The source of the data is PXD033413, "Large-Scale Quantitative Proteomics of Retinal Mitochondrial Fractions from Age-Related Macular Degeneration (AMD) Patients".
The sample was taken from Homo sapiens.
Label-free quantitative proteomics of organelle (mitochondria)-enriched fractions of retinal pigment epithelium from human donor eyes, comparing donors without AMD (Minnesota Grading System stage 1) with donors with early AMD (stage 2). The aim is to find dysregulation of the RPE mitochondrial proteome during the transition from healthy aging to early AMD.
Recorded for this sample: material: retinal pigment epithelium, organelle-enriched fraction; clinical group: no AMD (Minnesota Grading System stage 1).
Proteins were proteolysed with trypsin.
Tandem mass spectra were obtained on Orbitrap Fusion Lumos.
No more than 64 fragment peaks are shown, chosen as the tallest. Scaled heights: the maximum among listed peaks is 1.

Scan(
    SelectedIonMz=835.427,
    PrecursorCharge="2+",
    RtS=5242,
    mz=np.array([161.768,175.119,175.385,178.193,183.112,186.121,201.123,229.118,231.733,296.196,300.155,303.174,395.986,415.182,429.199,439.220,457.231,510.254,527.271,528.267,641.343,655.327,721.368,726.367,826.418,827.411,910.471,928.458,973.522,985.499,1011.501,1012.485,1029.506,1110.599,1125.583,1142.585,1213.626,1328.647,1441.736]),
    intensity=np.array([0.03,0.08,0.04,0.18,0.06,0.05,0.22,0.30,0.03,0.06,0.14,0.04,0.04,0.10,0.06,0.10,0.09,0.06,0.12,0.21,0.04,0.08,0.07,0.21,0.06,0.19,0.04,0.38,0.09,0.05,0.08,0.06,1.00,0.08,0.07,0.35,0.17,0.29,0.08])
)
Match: EVIDAITTTAQSHQR
Est. probability: 99%
Also possible: none in contention
Molecular formula: C69H116N22O26; Calculated mass: 1668.8431 Da; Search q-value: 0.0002; Peptide ends: one end was not made by the enzyme
Identified fragments:
  175.119 y1 +R
  303.174 y2 +Q
  527.271 y4 +SH
  655.327 y5 +Q
  726.367 y6 +A
  827.411 y7 +T
  928.458 y8 +T
  1029.506 y9 +T
  1142.585 y10 +I
  1213.626 y11 +A
  1328.647 y12 +D
  1441.736 y13 +I
  721.368 y13^2
  229.118 b2 +EV
  457.231 b4 +ID
  528.267 b5 +A
  641.343 b6 +I
  1011.501 y9-18
  1012.485 y9-17
  439.220 b4-18
  510.254 b5-18
  1125.583 b11-18
  201.123 a2
  826.418 p-18^2
  300.155 internal-IDA